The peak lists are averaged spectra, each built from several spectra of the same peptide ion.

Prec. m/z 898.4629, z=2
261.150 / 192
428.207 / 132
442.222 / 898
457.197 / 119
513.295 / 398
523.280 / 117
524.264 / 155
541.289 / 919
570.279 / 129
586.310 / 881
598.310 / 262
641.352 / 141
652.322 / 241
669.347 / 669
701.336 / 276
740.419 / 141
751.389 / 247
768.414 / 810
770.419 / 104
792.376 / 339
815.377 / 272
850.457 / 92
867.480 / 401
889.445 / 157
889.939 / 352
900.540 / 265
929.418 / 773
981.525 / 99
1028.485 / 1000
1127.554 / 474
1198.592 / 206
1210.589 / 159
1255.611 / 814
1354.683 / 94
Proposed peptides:
* LVNDVGAVVNNDPEVNK (high, 99%)
Modified residues: none; Chemical formula: C76H126N22O28; Intensity explained: 95%; Cleavages seen: 11 of 16
Fragment annotation:
y2: 261.15
internal VNDV: 428.21
b4: 442.22
a5: 513.30
b5-H2O: 523.28
b5-NH3: 524.26
b5: 541.29
y5: 586.31
b6: 598.31
a7: 641.35
b7-NH3: 652.32
b7: 669.35
y6: 701.34
a8: 740.42
b8-NH3: 751.39
b8: 768.41
y15^2+: 792.38
y7: 815.38
b9-NH3: 850.46
b9: 867.48
precursor-H2O^2+: 889.45
precursor-NH3^2+: 889.94
y8: 929.42
b10: 981.53
y9: 1028.49
y10: 1127.55
y11: 1198.59
b12: 1210.59
y12: 1255.61
y13: 1354.68

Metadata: Material from Zea mays was analysed. Fragmentation type: CID.